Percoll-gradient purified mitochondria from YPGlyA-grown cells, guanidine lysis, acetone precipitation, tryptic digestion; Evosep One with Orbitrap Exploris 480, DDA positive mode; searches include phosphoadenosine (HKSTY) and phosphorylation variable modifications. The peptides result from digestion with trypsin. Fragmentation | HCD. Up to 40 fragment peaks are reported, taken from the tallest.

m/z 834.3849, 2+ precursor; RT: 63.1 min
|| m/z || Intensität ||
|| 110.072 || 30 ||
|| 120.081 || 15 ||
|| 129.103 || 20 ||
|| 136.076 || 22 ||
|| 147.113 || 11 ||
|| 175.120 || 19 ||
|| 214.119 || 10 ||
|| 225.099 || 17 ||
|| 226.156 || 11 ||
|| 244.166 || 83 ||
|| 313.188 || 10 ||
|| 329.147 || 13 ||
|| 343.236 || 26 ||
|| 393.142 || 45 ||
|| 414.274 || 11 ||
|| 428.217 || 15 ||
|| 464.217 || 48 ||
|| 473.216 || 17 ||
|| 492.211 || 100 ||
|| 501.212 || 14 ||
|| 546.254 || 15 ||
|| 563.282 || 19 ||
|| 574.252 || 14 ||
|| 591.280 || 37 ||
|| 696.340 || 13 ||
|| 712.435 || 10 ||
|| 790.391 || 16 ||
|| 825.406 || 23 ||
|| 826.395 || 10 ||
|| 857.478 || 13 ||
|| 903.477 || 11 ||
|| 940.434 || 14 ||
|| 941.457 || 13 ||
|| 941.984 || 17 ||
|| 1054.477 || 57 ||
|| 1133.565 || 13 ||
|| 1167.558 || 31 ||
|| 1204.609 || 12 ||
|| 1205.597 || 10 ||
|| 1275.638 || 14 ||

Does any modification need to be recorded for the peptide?
No modification to report.

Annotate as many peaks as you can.
110.072 -> imm H; 120.081 -> imm F; 175.120 -> y1; 473.216 -> a4; 501.212 -> b4; 696.340 -> y11++; 825.406 -> y6; 940.434 -> y7; 1054.477 -> y8; 1167.558 -> y9

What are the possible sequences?
FESHINDFNNQFR
ID confidence: very strong

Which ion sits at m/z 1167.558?
At m/z 1167.558: y9, corresponding to the last 9 residues (INDFNNQFR), charge 1+.